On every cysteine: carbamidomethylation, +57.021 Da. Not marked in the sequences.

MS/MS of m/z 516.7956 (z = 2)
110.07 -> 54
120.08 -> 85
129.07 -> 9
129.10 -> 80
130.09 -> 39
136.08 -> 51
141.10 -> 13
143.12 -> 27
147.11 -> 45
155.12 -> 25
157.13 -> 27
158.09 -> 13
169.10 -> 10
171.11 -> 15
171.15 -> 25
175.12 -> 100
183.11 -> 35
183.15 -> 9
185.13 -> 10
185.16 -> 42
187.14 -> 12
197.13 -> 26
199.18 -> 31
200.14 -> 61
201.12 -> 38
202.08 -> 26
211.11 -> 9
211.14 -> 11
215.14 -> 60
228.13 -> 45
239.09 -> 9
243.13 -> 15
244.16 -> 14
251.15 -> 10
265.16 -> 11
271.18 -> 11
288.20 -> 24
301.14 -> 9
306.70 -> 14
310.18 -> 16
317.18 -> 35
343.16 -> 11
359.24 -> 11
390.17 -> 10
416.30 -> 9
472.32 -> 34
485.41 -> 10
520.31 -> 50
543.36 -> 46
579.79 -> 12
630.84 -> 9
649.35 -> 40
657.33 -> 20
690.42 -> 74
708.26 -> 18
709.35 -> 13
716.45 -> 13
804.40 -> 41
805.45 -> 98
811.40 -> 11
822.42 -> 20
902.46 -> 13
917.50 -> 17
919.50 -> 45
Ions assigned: y1 175.12 | y2 288.20 | y3 359.24 | y4 472.32 | y5 543.36 | y6 690.42 | y7 805.45 | y8 919.50 | b2 228.13 | b3 343.16 | y1-NH3 158.09 | y2-NH3 271.18 | b2-NH3 211.11 | b6-NH3 657.33 | a2 200.14 | immonium F 120.08
Putative peptide: LNDFALAIR, confident, 99%
Modifications: none | Formula: C47H77N13O13 | Intensity explained: 38% | From protein: Cytochrome c oxidase subunit 5A, mitochondrial (408837, A0A7M7R4R1) | Residues: 89-97 | Taxon: Apis mellifera

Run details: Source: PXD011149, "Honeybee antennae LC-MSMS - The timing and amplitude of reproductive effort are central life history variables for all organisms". The origin of the sample is Apis mellifera. Cleavage enzyme: trypsin. Instrument | Q Exactive.